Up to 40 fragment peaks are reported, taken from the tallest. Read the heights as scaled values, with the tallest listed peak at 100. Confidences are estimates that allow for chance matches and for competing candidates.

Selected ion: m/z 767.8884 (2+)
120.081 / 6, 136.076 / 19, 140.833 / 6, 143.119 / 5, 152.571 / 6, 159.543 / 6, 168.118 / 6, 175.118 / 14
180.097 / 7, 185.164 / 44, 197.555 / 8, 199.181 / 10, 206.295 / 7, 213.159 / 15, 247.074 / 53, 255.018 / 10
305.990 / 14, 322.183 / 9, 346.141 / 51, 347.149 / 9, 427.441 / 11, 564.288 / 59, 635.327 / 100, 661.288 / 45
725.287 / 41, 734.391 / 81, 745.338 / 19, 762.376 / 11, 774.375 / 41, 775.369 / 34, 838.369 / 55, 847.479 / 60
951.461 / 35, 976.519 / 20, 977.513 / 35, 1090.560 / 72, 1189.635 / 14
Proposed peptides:
  MDVVNQ[+0.9840]LVAGGQFR | fairly confident
Modifications: deamidation on Q6
Calculated mass: 1533.7610 Da
Precursor error: +0.8 ppm
Intensity explained: 58%
Organism: Homo sapiens
Assignments:
  635.327 y6
  734.391 y7
  1090.560 y10
  847.479 y8
  564.288 y5
  247.074 b2
  346.141 b3
  185.164 internal LV-CO
  976.519 y9
  213.159 internal LV
  1189.635 y11
  175.118 y1
  322.183 y2
  120.081 imm. F

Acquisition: This sample is of Homo sapiens origin. Ion dissociation was performed by HCD.